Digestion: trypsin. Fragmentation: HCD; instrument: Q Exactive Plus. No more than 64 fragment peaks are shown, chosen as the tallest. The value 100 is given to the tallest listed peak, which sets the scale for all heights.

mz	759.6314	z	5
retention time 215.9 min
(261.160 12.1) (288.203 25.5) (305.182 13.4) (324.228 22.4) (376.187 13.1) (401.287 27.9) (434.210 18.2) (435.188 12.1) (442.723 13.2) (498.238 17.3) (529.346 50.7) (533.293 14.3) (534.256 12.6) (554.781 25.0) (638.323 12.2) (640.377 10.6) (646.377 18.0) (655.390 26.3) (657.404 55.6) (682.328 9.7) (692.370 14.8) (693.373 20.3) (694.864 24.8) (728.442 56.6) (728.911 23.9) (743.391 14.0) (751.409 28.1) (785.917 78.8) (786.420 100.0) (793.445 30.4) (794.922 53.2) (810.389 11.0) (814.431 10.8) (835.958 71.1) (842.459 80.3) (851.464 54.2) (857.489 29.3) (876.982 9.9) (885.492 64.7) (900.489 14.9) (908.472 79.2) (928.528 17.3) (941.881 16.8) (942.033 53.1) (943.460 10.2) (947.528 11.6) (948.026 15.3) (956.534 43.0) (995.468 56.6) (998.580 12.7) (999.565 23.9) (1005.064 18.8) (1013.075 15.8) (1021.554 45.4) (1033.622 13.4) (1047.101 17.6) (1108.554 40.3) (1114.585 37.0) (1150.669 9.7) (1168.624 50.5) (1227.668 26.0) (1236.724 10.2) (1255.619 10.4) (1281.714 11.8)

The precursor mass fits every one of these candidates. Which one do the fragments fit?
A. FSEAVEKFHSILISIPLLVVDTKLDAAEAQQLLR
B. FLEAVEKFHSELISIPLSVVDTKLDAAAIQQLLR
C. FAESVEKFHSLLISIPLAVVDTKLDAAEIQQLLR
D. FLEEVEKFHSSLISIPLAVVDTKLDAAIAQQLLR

Which one? A, FSEAVEKFHSILISIPLLVVDTKLDAAEAQQLLR. Counting the matched b and y ions gives 26 for A, 5 for B, 16 for C and 6 for D.

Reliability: almost certain
Annotation: y2 288.203 | int. IPL 324.228 | y3 401.287 | b4 435.188 | y4 529.346 | b5 534.256 | b11++ 638.323 | y5-NH3 640.377 | y5 657.404 | b12++ 694.864 | y6 728.442 | y13++ 728.911 | b13++ 751.409 | b14-H2O++ 785.917 | y14++ 786.420 | b14++ 794.922 | y15++ 835.958 | b15-H2O++ 842.459 | b15++ 851.464 | y7 857.489 | y16-NH3++ 876.982 | y16++ 885.492 | y8 928.528 | y17++ 942.033 | b17-H2O++ 947.528 | b17-NH3++ 948.026 | b17++ 956.534 | y18++ 998.580 | y9 999.565 | b18++ 1013.075 | y19++ 1047.101 | y10 1114.585 | y11 1227.668